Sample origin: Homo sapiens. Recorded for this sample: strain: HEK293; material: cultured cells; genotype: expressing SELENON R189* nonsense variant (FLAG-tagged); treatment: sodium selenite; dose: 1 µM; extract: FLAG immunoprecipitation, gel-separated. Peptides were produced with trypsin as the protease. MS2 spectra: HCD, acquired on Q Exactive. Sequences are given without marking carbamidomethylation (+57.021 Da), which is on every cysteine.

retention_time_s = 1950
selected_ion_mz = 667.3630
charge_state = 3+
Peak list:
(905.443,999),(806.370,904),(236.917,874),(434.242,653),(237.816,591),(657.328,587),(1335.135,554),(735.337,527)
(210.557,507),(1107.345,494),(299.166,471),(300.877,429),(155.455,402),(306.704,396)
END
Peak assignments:
434.242: y4
735.337: y7
806.370: y8
905.443: y9
Peptide matches:
#1 GAQVTDIVVLVVAADDGVMK [0.60]
Precursor neutral mass: 1999.067 Da